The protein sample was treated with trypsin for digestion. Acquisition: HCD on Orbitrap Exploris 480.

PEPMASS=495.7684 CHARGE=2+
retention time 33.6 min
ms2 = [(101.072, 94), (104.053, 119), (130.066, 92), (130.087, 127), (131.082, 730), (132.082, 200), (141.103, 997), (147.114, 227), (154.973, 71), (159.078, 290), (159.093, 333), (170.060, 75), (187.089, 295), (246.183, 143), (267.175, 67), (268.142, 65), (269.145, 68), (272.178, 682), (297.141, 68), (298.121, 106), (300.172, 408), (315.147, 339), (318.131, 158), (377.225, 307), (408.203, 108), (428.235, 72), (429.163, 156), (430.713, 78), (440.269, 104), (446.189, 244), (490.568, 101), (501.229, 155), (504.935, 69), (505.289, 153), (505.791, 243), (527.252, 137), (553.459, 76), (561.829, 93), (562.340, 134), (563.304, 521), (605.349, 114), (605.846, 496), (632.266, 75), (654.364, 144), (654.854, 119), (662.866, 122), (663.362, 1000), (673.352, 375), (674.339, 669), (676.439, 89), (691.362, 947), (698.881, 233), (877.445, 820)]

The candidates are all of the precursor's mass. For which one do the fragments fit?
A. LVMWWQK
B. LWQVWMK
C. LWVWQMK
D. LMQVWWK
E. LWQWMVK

The answer is E. Matches (b and y ions) = 2 for A, 6 for B, 4 for C, 2 for D and 8 for E.

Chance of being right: 99%
Fragment ions: y1+ 147.114, y2+ 246.183, y3+ 377.225, y4+ 563.304, y5+ 691.362, y6+ 877.445, b2+ 300.172, b3+ 428.235, y1-NH3+ 130.087, y5-NH3+ 674.339, y6-NH3++ 430.713, a2+ 272.178, int. QWM 446.189, int. WQW 501.229, int. WQWM 632.266, Q immonium 101.072, M immonium 104.053, W immonium 159.093